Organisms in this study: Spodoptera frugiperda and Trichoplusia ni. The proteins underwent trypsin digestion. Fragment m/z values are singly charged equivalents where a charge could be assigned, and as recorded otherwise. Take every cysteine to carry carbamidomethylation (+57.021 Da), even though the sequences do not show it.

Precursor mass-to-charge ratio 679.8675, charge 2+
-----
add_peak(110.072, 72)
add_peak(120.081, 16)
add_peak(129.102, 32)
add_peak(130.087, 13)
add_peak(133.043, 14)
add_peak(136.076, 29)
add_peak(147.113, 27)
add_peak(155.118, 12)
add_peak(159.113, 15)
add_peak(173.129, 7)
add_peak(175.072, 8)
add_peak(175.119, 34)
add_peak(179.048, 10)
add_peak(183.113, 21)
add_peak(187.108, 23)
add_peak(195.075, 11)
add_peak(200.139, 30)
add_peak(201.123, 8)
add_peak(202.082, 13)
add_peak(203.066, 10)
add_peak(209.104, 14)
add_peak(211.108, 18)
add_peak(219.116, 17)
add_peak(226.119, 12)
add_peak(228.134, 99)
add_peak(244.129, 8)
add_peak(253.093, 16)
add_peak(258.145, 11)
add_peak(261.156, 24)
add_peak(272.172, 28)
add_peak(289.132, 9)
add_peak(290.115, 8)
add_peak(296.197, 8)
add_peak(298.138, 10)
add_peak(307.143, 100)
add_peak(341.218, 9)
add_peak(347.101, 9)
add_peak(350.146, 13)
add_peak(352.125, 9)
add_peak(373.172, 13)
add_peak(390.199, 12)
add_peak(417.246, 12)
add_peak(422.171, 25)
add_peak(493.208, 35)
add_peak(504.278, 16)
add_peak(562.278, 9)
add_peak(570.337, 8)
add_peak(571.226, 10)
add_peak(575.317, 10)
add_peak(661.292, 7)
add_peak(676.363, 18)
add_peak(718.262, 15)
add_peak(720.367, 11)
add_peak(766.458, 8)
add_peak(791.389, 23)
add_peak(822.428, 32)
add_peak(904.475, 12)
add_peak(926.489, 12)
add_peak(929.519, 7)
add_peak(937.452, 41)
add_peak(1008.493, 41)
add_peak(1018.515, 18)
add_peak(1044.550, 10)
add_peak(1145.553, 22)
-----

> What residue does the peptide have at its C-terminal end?
Lysine (K).

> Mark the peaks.
  129.102 y1-H2O
  130.087 y1-NH3
  147.113 y1
  200.139 a2
  211.108 b2-NH3
  228.134 b2
  244.129 y2-NH3
  261.156 y2
  341.218 b3
  417.246 y4
  504.278 y5
  575.317 y6
  676.363 y7
  791.389 y8
  904.475 y9
  1018.515 y10

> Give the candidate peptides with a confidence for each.
ININIDTASGVNK [high]

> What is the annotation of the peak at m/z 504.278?
The ion y5 accounts for m/z 504.278: the last 5 residues (SGVNK), charge 1+.